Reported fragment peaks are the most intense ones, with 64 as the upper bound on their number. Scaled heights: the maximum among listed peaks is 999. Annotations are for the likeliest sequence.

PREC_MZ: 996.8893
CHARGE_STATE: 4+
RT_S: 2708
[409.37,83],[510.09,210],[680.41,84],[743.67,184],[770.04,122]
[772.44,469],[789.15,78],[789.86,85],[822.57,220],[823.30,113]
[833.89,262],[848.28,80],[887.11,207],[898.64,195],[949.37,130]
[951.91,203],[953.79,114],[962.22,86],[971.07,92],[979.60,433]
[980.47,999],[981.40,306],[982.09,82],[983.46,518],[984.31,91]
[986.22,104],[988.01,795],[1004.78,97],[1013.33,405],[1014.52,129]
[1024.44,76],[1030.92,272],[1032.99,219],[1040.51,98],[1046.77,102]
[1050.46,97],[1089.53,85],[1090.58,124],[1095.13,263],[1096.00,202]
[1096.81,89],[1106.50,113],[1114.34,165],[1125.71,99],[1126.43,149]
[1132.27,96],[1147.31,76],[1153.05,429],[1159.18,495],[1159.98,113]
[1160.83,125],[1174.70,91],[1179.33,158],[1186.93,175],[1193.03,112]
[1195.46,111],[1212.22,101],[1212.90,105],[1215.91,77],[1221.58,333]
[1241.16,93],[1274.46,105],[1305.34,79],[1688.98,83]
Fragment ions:
  510.09 y4
  680.41 y6
  983.46 y9
  1040.51 y10
  743.67 y14^2
  772.44 y15^2
  951.91 y18^2
  980.47 y19^2
  1030.92 y20^2
  1195.46 y23^2
  1274.46 y25^2
  848.28 b7
  949.37 b8
  1050.46 b9
  1179.33 b10
  1013.33 b18^2
  1106.50 b20^2
  1221.58 b22^2
  1215.91 y24-NH3^2
  1032.99 b19-H2O^2
  1241.16 b23-H2O^2
  1688.98 b32^2 or y32-H2O^2
  984.31 y9+i
Putative IDs:
  EETTEEETTEEETGAEETGEETGSEDN(+0.98)GSSEAVTDM(+15.99)K, fairly high, 85%
Mods: deamidation on N27 and oxidation on M36
Chemical formula: C153H238N38O84S
Precursor error: +1.0 ppm
Explained intensity: 42%
Protein match: Basic membrane protein A (SAMN02745229_00491, A0A1M5T516)
Position in protein: 40-76
Taxon: Butyrivibrio fibrisolvens
Order not shown by the fragments: E1-E7, T13-G14, A15-E17, E21-T22, S24-N27, S29-E31, A32-V33, T34-K37

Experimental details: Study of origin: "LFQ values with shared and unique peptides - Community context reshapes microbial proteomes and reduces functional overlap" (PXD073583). Sample details: medium: YCFA medium. Protein digestion was performed with trypsin. The fragments were produced by CID. Fragment m/z values are accurate only to about 0.5.